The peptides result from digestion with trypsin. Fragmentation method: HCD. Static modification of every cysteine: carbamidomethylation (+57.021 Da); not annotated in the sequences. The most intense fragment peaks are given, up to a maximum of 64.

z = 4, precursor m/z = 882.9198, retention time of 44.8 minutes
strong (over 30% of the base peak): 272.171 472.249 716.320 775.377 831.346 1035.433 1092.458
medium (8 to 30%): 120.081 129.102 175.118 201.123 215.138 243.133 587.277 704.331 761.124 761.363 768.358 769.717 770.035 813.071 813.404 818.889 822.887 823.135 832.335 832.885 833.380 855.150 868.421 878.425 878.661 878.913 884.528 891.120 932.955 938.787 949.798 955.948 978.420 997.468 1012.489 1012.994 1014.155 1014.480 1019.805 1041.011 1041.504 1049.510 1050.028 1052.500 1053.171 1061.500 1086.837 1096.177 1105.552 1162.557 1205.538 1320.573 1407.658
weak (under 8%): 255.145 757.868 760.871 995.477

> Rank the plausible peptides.
* LEMDGHLNRGFHQEVFLGKDLGGFDEDAEPR, high, 99%

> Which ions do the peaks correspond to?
{"imm(F)": 120.081, "y1": 175.118, "a2": 215.138, "b2": 243.133, "y2-NH3": 255.145, "y2": 272.171, "y4": 472.249, "y5": 587.277, "b12(2+)": 704.331, "y6": 716.320, "b13(2+)": 768.358, "b20(3+)": 775.377, "b21(3+)": 813.071, "b21(3+)+i": 813.404, "y7": 831.346, "b14(2+)": 832.885, "b14(2+)+i": 833.380, "p-H2O(4+)": 878.425, "p-NH3(4+)": 878.661, "p-NH3(4+)+i": 878.913, "y17(2+)": 932.955, "b16(2+)": 955.948, "y8": 978.420, "y18(2+)": 997.468, "b17(2+)": 1012.489, "b17(2+)+i": 1012.994, "y27(3+)": 1014.155, "y27(3+)+i": 1014.480, "b27(3+)": 1019.805, "y9": 1035.433, "b18(2+)": 1041.011, "b18(2+)+i": 1041.504, "y28(3+)": 1052.500, "y19(2+)": 1061.500, "y10": 1092.458, "y29(3+)": 1096.177, "b20(2+)": 1162.557, "y11": 1205.538, "y12": 1320.573, "b12": 1407.658}

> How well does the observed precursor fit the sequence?
That is an error of -0.8 ppm, since the calculated m/z is 882.9205.